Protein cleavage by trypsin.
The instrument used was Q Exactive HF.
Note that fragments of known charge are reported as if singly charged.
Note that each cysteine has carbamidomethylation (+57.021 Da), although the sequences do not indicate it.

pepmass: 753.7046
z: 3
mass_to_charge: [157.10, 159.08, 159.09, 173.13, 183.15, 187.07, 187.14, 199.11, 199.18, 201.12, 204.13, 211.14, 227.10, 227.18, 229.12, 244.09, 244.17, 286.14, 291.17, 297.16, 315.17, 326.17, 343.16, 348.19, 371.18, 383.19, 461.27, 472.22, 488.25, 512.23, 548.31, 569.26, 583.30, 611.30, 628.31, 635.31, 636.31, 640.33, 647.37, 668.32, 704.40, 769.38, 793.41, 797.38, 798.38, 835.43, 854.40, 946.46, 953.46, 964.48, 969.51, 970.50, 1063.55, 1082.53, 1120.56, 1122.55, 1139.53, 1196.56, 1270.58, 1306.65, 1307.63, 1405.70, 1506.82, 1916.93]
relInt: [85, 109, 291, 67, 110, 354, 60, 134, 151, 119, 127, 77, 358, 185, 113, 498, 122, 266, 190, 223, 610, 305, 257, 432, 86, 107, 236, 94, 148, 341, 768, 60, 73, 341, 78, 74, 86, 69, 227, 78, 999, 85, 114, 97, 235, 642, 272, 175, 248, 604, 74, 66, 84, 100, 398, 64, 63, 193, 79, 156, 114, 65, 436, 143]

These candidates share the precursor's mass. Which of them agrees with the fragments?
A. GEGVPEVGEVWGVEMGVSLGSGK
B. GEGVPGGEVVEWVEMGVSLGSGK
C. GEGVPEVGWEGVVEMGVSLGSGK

A
b and y ions that find a matching peak: 23 for A, 15 for B and 17 for C.

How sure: very strong, 99%
Annotated peaks:
157.10	int(GV)
159.08	a2
159.09	imm(W)
173.13	int(SL-CO)
187.07	b2
199.11	int(PE-CO)
201.12	int(SL)
204.13	y2
227.10	int(PE)
229.12	int(EV)
244.09	b3
286.14	int(EGV)
291.17	y3
315.17	a4
326.17	int(VPE)
343.16	b4
348.19	y4
383.19	int(EGVP)
461.27	y5
472.22	int(GEVW)
512.23	int(PEVGE)
548.31	y6
569.26	b6
611.30	int(PEVGEV)
640.33	a7
647.37	y7
668.32	b7
704.40	y8
835.43	y9
854.40	b9
946.46	y10-H2O
953.46	b10
964.48	y10
1063.55	y11
1120.56	y12
1139.53	b11
1196.56	b12
1306.65	y13
1405.70	y14
1916.93	y19